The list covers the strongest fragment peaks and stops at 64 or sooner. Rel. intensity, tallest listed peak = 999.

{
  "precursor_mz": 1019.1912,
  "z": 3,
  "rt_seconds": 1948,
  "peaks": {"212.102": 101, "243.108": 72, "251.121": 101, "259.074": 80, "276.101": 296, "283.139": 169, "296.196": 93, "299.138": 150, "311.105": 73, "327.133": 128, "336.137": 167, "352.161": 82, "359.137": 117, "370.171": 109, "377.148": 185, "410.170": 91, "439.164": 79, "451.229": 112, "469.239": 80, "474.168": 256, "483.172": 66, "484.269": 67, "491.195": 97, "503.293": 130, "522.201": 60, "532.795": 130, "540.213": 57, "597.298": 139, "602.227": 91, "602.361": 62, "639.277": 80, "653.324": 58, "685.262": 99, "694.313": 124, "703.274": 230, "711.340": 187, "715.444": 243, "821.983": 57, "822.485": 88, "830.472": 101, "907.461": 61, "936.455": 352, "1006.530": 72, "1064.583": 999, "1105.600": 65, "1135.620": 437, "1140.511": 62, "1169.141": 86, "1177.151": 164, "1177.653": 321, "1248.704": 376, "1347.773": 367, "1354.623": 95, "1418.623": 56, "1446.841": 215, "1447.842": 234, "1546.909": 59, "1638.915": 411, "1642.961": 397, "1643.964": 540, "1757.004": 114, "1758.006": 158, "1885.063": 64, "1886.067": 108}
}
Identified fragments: 503.293 y5, 602.361 y6, 715.444 y7, 830.472 y8, 484.269 y9^2, 1064.583 y10, 532.795 y10^2, 1135.620 y11, 1248.704 y12, 1347.773 y13, 1446.841 y14, 1642.961 y16, 821.983 y16^2, 1757.004 y17, 1885.063 y18, 1177.151 y23^2, 327.133 b2, 474.168 b3, 602.227 b4, 703.274 b5, 410.170 b3-64, 639.277 b5-64, 685.262 b5-18, 299.138 a2, 212.102 int. NP, 243.108 int. QN, 276.101 int. M[+15.9949]Q, 283.139 int. PAN, 296.196 int. PVV, 311.105 int. YM[+15.9949], 359.137 int. M[+15.9949]QT-18, 370.171 int. PANS, 377.148 int. M[+15.9949]QT, 439.164 int. YM[+15.9949]Q, 469.239 int. PANSV, 540.213 int. YM[+15.9949]QT, 597.298 int. PANSVQ, 822.485 y16^2 isotope, 1177.653 y23^2 isotope, 1447.842 y14 isotope, 1643.964 y16 isotope, 1758.006 y17 isotope, 1886.067 y18 isotope
Peptide matches:
  YYM[+15.9949]QTPANSVQNPVVVLAPHDLVGTVAR [firm]
Modified residues: oxidation on M3; Elemental formula: C136H215N37O41S; Cleavages seen: 17 of 27; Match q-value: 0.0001; Protein: Acetamidase/formamidase (COPRO5265_0613, B5Y871); Residues: 176-203; Taxon: Coprothermobacter proteolyticus

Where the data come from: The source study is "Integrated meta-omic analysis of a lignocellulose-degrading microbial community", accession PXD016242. Experimental condition: organism: SEM1b microbial consortium (Ruminiclostridium thermocellum, Coprothermobacter proteolyticus, Methanothermobacter thermautotrophicus and others); material: cells from culture; medium: spruce cellulose medium; time: 18 h. Digest: trypsin. The spectra come from Q Exactive, and fragmentation was by HCD.